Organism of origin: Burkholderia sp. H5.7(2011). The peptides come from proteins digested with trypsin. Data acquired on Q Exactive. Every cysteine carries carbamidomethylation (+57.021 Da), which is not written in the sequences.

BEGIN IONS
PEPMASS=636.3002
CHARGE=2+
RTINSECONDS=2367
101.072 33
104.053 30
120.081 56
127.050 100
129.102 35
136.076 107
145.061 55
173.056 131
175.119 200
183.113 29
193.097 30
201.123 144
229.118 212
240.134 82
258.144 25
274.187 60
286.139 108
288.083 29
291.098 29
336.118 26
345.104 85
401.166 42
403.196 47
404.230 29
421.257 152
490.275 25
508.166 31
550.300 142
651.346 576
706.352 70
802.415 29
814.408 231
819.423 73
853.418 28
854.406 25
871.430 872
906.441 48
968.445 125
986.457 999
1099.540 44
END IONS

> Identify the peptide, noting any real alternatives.
GDIDGYTEFVR
Match probability: 99%

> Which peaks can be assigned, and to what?
y1 175.119
y2 274.187
y3 421.257
y4 550.300
y5 651.346
y6 814.408
y7 871.430
y8 986.457
y9 1099.540
b2 173.056
b3 286.139
b4 401.166
y3-NH3 404.230
y7-H2O 853.418
y7-NH3 854.406
y8-H2O 968.445
a2 145.061
a3 258.144
int(DI-CO) 201.123
int(DI) 229.118
int(DGY) 336.118
imm. F 120.081
imm. Y 136.076